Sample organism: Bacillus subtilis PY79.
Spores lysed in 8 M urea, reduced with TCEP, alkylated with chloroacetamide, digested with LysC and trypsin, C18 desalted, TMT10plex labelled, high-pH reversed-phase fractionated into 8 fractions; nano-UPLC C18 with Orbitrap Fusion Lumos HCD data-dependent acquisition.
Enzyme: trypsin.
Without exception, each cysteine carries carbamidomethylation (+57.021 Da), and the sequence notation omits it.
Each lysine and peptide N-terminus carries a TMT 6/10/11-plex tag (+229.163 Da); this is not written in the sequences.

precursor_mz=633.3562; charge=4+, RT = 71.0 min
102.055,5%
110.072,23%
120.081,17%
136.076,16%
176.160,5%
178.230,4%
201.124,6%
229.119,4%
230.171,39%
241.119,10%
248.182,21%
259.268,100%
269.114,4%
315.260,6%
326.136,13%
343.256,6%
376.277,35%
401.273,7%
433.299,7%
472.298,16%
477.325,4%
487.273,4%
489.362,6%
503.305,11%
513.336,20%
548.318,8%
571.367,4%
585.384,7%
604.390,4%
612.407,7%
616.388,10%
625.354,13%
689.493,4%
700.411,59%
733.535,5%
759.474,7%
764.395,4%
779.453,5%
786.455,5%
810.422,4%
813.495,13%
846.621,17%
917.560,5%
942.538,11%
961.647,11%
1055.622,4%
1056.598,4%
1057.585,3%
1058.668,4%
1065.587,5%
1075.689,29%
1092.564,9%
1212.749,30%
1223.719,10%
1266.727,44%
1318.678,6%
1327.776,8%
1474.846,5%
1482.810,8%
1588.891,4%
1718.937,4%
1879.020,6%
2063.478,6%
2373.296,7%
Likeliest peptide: IEIDIENFDHNDIKK (prob. 99%)
Mods: only the fixed ones; Calculated mass: 2529.4047 Da; Precursor error: -3.6 ppm; Cleavages seen: 14 of 14; Taxon: Bacillus subtilis; Stretches of unproven order: none
Explained peaks: {"imm E": 102.055, "imm H": 110.072, "imm F": 120.081, "int(ID-28)": 201.124, "int(ID)": 229.119, "cleaved tag": 230.171, "a1": 315.260, "b1": 343.256, "y1": 376.277, "b2": 472.298, "b3": 585.384, "b4": 700.411, "y2": 733.535, "b5": 813.495, "y3": 846.621, "b6": 942.538, "y4": 961.647, "y5-17": 1058.668, "y5": 1075.689, "y6": 1212.749, "b9": 1318.678, "y7": 1327.776, "y8": 1474.846, "y9": 1588.891}